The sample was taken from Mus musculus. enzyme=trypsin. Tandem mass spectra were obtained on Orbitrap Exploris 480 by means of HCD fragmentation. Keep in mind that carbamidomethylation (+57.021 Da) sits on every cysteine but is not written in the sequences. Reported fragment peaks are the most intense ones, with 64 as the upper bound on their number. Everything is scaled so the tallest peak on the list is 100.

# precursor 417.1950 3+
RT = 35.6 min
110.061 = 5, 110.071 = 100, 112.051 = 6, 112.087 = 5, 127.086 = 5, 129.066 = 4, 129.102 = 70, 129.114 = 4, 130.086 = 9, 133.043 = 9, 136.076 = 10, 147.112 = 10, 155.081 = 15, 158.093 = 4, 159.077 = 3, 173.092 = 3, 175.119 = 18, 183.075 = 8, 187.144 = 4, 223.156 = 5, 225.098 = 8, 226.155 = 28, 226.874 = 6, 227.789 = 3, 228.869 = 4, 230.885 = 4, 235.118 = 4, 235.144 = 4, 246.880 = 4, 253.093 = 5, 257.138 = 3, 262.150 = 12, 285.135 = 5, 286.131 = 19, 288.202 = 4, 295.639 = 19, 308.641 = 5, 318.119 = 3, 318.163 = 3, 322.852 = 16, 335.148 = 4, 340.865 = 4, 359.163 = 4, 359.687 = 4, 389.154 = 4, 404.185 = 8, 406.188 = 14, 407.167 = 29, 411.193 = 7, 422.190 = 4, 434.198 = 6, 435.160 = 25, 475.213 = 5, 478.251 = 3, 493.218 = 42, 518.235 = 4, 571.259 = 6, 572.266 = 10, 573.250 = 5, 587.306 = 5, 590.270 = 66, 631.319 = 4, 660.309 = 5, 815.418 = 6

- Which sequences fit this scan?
  #1 (-17.03)-QADHPKPSACR | 99%

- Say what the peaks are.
  110.071: immonium H
112.087: immonium R-NH3
129.114: immonium R
133.043: immonium C(cam)
155.081: a2
158.093: y1-NH3
159.077: internal SA
175.119: y1
183.075: b2
225.098: internal DH-CO
226.155: internal PK
235.118: internal HP
253.093: internal DH
295.639: y5²⁺
318.119: y2-NH3
318.163: y8³⁺
335.148: y2
359.687: y6²⁺
406.188: y3
407.167: a4
411.193: prec-H2O³⁺
435.160: b4
475.213: y4-H2O
493.218: y4
572.266: y5-H2O
590.270: y5
660.309: b6
815.418: y7